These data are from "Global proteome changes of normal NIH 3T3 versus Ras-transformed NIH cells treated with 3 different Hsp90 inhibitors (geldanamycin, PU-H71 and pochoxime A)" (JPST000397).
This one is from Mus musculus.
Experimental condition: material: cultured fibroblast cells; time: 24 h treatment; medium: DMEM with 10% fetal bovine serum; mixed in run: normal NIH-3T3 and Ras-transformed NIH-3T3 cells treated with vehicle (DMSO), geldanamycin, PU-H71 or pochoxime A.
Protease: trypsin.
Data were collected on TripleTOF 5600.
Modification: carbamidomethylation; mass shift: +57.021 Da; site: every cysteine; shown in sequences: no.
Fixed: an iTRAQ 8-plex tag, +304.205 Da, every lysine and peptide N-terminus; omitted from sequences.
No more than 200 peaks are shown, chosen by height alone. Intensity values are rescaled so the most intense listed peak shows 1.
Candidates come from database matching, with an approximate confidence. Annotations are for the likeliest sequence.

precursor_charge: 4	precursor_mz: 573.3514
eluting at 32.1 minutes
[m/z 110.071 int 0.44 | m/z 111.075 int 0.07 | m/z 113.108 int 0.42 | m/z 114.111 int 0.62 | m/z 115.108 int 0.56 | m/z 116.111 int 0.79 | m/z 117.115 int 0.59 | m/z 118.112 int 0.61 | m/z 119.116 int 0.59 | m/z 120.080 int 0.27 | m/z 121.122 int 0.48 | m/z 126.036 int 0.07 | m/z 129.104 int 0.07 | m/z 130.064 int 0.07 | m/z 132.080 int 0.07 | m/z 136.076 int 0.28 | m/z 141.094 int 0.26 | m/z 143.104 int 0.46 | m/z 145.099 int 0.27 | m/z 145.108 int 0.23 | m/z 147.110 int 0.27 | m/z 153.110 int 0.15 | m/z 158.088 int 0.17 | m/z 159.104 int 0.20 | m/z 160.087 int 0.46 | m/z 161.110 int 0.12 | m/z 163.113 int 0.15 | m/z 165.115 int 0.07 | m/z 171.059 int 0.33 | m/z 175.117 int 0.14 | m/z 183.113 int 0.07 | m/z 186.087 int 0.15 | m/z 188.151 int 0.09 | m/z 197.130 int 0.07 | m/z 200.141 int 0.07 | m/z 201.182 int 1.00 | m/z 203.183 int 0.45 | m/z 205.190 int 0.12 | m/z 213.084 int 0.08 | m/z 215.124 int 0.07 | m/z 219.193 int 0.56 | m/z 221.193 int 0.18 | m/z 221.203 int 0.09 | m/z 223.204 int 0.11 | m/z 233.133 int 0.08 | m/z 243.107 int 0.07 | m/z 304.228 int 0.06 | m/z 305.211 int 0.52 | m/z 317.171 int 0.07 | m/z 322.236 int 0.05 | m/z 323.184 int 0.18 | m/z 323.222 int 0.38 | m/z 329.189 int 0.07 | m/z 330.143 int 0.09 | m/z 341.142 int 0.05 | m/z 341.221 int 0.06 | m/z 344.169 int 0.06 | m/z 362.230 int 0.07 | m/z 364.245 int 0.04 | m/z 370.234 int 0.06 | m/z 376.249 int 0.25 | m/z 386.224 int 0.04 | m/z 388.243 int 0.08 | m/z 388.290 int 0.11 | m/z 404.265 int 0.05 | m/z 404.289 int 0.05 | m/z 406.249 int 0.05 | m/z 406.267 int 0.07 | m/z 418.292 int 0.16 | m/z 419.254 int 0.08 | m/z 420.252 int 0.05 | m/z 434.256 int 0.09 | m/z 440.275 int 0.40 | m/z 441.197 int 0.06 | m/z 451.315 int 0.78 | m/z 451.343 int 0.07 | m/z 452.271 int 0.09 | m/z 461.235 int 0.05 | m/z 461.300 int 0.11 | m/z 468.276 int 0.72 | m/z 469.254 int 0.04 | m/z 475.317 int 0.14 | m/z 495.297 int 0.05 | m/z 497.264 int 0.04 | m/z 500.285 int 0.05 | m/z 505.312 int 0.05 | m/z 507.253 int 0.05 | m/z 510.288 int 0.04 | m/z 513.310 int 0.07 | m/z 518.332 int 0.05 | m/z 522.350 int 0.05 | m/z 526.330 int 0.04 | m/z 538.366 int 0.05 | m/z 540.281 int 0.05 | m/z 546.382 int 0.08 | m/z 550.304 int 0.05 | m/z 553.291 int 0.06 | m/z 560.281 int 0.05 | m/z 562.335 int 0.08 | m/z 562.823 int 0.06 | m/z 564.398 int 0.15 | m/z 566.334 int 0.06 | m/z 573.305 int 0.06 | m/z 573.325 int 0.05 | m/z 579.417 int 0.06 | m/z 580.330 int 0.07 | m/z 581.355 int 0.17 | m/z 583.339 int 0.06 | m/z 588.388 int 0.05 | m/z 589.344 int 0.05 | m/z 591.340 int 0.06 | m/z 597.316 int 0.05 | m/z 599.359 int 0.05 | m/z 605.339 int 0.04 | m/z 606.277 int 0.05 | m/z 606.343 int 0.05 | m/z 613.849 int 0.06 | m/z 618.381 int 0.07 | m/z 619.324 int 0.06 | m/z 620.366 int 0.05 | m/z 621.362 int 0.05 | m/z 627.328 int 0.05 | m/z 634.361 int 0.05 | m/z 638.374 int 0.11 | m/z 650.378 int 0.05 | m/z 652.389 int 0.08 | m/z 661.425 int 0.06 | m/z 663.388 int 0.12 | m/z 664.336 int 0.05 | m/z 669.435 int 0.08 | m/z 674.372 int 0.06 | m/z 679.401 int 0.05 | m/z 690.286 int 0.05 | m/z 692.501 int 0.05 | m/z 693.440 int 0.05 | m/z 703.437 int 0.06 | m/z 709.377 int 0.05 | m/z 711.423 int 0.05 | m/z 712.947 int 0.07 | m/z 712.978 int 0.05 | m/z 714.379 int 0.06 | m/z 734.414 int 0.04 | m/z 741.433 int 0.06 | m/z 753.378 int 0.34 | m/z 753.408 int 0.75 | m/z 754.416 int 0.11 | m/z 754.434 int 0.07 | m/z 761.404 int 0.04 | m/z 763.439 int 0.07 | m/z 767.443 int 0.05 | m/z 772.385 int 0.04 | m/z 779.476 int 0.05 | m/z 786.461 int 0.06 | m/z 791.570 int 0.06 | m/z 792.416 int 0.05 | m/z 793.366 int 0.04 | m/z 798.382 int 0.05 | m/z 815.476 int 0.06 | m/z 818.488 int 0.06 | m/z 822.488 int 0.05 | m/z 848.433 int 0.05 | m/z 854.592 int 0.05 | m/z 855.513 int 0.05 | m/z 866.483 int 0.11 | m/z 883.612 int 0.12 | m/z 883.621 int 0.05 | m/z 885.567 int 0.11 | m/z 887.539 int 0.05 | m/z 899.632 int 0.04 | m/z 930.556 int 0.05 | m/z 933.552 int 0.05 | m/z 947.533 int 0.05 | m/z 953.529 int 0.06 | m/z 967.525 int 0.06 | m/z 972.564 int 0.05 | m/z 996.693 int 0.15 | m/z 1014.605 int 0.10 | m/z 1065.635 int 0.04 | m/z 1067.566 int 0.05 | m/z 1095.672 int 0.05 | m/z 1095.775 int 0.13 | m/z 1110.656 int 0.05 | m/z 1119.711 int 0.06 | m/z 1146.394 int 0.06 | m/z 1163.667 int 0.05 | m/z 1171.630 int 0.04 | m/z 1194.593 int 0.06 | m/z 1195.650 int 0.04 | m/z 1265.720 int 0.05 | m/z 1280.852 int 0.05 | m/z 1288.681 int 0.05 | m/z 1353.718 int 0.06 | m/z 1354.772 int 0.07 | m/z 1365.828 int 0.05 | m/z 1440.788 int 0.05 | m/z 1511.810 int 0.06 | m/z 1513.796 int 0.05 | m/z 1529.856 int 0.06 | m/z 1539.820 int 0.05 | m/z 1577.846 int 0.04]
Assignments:
113.108: reporter ion
114.111: reporter ion
115.108: reporter ion
116.111: reporter ion
117.115: reporter ion
118.112: reporter ion
119.116: reporter ion
121.122: reporter ion
136.076: immonium Y
243.107: internal GGQ
305.211: cleaved tag
440.275: a1
451.315: y1
468.276: b1
581.355: b2
620.366: b3-H2O
638.374: b3
669.435: y7++
712.947: y8++
753.408: b4
754.416: b4 isotope
818.488: y10-NH3++
855.513: y11++
866.483: b5
883.612: y2
953.529: b6
996.693: y3
1067.566: b8
1095.775: y4
1280.852: y6
Peptide candidates:
1. YLGDLSGGQVLKK	99%
PTMs: only the fixed ones
Share of listed intensity explained: 37%
Cleavages seen: 12 of 12
Source protein: Heme oxygenase 1 (Hmox1, P14901)
Species: Mus musculus
Residues whose order the peaks leave open: none